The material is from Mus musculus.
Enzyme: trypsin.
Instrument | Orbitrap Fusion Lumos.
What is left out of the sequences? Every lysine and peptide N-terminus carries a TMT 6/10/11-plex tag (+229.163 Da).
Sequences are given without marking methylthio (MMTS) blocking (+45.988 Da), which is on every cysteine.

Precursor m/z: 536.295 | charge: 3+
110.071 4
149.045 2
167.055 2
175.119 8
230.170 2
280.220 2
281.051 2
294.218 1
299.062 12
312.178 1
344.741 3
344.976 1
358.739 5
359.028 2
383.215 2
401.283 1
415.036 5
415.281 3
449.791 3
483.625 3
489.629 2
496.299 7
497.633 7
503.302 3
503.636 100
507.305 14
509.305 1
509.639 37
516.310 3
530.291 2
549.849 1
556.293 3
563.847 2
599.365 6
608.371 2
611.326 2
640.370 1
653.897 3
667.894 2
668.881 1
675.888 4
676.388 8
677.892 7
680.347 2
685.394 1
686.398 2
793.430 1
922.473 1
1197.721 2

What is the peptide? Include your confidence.
KELS[Phospho]DIAHR
Posterior probability: 99%

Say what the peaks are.
175.119,y(1)
312.178,y(2)
383.215,y(3)
496.299,y(4)
611.326,y(5)
294.218,b(1) 2+
358.739,b(2) 2+
415.281,b(3) 2+
556.293,b(5) 2+
680.347,y(6)-H3PO4
793.430,y(7)-H3PO4
922.473,y(8)-H3PO4
449.791,b(4)-H3PO4 2+
507.305,b(5)-H3PO4 2+
563.847,b(6)-H3PO4 2+
1197.721,b(7)-H3PO4
599.365,b(7)-H3PO4 2+
667.894,b(8)-H3PO4 2+
503.636,p-H3PO4 3+
530.291,p-H2O 3+
110.071,imm(H)
230.170,tag ion

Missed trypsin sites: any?
1 left uncut: after K1.

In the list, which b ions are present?
b1, b2, b3 and b5.

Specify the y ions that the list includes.
y1, y2, y3, y4 and y5.

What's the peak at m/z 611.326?
The ion y(5) accounts for m/z 611.326: the last 5 residues (DIAHR), charge 1+.